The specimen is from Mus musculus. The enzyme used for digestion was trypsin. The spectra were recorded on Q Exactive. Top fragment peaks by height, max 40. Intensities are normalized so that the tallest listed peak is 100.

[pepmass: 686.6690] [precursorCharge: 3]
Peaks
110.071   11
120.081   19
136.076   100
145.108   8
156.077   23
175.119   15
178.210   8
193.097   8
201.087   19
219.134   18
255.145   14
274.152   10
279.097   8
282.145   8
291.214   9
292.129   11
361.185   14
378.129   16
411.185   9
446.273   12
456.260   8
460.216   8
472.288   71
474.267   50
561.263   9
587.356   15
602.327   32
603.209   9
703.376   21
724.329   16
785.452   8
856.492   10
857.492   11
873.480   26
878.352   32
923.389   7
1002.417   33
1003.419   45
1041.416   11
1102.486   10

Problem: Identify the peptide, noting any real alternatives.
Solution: (itraq4)-ESIQTLGYVDDFYQVH [99%]

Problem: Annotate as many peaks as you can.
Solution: 110.071 (immonium H), 120.081 (immonium F), 136.076 (immonium Y), 145.108 (whole tag), 156.077 (y1), 255.145 (y2), 274.152 (b1), 292.129 (internal-YQ), 361.185 (b2), 378.129 (internal-DDF), 446.273 (a3), 456.260 (b3-H2O), 474.267 (b3), 602.327 (b4), 703.376 (b5), 873.480 (b7), 923.389 (y7)

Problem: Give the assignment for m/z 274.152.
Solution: Identity of m/z 274.152: b1 - the first residue (E), charge 1+.

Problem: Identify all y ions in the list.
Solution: y1, y2 and y7.

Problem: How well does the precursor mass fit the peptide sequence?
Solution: The mass error is -0.6 ppm, as the calculated m/z is 686.6694.